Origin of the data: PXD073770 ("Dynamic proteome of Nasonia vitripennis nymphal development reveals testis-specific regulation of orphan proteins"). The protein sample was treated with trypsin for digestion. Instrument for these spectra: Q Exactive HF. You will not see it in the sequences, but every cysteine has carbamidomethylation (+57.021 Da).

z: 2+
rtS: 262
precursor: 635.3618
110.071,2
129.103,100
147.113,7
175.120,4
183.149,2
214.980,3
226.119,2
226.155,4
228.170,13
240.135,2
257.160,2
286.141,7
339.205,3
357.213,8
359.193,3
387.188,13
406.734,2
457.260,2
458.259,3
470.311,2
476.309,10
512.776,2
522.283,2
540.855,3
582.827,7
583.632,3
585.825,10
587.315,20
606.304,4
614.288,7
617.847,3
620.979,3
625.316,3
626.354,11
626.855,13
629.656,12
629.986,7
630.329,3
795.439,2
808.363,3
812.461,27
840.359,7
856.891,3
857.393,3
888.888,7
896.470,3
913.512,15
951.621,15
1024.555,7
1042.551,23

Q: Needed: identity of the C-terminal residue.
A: The residue is lysine (K).

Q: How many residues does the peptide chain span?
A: The peptide is 11 residues long.

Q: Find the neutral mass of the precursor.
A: Computed: 1268.709 Da. Method: (m/z − 1.00728) × 2.

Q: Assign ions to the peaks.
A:
y1-H2O+: 129.103
y1+: 147.113
internal PK: 226.155
b2+: 228.170
y2-H2O+: 257.160
b3-H2O+: 339.205
b3+: 357.213
internal KET: 359.193
y7++: 406.734
y8++: 457.260
b4+: 458.259
y9-H2O++: 512.776
y10++: 585.825
y5+: 587.315
precursor-H2O++: 626.354
precursor-H2O++ iso1: 626.855
y7-NH3+: 795.439
y7+: 812.461
y8+: 913.512
y9+: 1042.551

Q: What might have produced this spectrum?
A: VKETPKPTNQK
Confidence: firm

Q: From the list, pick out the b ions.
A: b2, b3 and b4.

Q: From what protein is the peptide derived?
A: Nesprin-1 (A0A7M7IQN9), residues 10599 to 10609 (not unique: other genes encoding it, 8).